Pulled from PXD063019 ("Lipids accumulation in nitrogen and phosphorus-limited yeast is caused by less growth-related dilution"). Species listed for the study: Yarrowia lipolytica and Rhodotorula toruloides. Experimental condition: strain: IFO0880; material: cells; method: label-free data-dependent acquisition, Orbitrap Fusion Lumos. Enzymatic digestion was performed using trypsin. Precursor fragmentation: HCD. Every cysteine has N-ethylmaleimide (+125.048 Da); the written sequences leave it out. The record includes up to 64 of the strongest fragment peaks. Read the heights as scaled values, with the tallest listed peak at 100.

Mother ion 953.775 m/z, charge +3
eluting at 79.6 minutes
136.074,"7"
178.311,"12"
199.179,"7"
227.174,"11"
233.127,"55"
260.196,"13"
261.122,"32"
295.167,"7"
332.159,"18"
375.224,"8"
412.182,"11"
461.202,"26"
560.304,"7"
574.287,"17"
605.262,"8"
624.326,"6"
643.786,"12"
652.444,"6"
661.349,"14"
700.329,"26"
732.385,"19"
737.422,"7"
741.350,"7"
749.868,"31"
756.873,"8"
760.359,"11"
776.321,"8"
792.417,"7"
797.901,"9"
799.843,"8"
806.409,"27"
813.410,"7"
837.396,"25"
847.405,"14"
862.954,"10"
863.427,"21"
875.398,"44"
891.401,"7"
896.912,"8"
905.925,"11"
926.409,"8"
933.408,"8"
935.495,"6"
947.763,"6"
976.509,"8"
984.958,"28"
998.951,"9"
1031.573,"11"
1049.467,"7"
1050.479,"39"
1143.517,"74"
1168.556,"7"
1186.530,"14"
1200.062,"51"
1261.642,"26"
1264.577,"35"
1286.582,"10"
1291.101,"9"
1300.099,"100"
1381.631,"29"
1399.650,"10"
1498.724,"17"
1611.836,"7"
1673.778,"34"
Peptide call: PYAELWMGTHPSCPSTLMATGQDLK [very high]
Modifications: only the fixed ones
Formula: C126H191N31O39S3
Bond coverage: 17 of 24
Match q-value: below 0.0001
Order taken from the database: G8-T9, P11-C13, P14-T16, G21-Q22, L24-K25
Peak assignments: 136.074: imm(Y), 233.127: a2, 260.196: y2, 261.122: b2, 332.159: b3, 375.224: y3, 461.202: b4, 560.304: y5, 574.287: b5, 661.349: y6, 732.385: y7, 760.359: b6, 799.843: b13 2+, 837.396: y15 2+, 863.427: y8, 891.401: b7, 896.912: y16-H2O 2+, 905.925: y16 2+, 933.408: b16-H2O 2+, 947.763: p-H2O 3+, 976.509: y9, 984.958: y18 2+, 998.951: b17 2+, 1049.467: b9, 1050.479: y19 2+, 1143.517: y20 2+, 1186.530: b10, 1200.062: y21 2+, 1261.642: y12, 1264.577: y22 2+, 1291.101: y23-H2O 2+, 1300.099: y23 2+, 1381.631: y24 2+, 1673.778: y15